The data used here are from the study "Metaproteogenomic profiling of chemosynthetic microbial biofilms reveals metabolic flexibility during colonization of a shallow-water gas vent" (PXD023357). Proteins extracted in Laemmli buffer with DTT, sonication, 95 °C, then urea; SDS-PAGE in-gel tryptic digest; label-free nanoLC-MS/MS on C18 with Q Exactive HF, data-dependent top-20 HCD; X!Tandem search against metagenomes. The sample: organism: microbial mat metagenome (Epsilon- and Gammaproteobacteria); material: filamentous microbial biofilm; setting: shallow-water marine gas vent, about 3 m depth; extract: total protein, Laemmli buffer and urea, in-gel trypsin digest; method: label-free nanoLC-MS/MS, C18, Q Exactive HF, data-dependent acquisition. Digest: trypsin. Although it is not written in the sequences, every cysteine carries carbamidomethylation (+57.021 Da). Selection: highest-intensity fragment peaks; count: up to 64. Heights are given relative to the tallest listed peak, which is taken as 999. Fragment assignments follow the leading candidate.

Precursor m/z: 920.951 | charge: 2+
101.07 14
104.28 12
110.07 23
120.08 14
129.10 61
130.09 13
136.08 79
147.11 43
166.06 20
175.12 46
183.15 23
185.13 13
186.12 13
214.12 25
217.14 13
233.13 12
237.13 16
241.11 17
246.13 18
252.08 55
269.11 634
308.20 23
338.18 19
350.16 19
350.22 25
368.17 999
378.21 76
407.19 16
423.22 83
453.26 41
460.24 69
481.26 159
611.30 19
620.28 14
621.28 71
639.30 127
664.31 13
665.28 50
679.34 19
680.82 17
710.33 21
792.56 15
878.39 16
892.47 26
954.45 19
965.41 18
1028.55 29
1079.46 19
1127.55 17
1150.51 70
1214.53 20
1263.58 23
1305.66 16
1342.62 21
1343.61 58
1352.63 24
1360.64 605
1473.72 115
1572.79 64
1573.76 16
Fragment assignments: 147.11 = y1 +K, 407.19 = y3 +ME, 665.28 = y5 +EE, 878.39 = y7 +NV, 965.41 = y8 +S, 1079.46 = y9 +N, 1150.51 = y10 +A, 1263.58 = y11 +L, 1360.64 = y12 +P, 680.82 = y12++, 1473.72 = y13 +I, 1572.79 = y14 +V, 269.11 = b2 +MH, 368.17 = b3 +V, 481.26 = b4 +I, 1305.66 = b12, 129.10 = y1-H2O, 130.09 = y1-NH3, 1342.62 = y12-H2O, 1343.61 = y12-NH3, 350.16 = b3-H2O, 241.11 = a2, 453.26 = a4, 185.13 = int LA, 186.12 = int NV-CO, 214.12 = int NV, 237.13 = int HV, 350.22 = int HVI, 110.07 = immonium H
Match: MHVIPLANSNVEEMEK (99%)
Molecular formula: C78H129N21O26S2
Monoisotopic mass: 1839.8859 Da
Matched intensity: 76%
Measured neutral mass: 1839.887 Da